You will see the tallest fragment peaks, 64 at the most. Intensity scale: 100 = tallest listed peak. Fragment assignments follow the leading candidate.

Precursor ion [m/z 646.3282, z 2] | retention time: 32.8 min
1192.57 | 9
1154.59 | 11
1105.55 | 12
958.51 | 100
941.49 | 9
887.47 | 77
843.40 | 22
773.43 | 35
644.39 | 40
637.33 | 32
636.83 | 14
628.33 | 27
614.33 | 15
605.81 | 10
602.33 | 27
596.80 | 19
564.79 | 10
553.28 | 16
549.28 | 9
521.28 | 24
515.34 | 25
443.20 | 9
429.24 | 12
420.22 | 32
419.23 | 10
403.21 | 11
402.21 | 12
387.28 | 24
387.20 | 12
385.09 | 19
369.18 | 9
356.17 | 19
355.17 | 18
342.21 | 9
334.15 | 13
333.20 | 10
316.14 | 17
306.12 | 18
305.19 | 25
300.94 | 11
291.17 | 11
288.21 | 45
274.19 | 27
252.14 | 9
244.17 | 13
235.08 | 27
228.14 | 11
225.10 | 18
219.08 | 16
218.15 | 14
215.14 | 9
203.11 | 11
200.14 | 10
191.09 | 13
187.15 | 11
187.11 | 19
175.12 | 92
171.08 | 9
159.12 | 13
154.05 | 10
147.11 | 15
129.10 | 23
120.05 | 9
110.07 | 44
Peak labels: 175.12 y1, 274.19 y2, 387.28 y3, 515.34 y4, 644.39 y5, 773.43 y6, 887.47 y7, 958.51 y8, 1105.55 y9, 553.28 y9++, 1192.57 y10, 596.80 y10++, 187.11 b2, 334.15 b3, 941.49 y8-NH3, 521.28 y9-CH4SO++, 564.79 y10-CH4SO++, 316.14 b3-H2O, 159.12 a2, 614.33 parent-CH4SO++, 637.33 parent-H2O++, 191.09 internal M[+15.9949]A-CO, 219.08 internal M[+15.9949]A, 235.08 internal SM[+15.9949], 306.12 internal SM[+15.9949]A
Leading candidate: VSM[+15.9949]ANEEQLVR - high
Mods: oxidation on M3; Molecular formula: C52H90N16O20S; Mass error: +14.0 ppm; Share of listed intensity explained: 54%; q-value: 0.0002; Order not fixed by the main ion series: none

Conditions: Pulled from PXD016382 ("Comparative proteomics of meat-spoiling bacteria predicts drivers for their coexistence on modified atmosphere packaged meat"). Sample details: material: bacterial cells; medium: meat simulation medium; time: exponential growth phase. The protease here was trypsin. MS instrument: Q Exactive HF-X | fragmentation: HCD.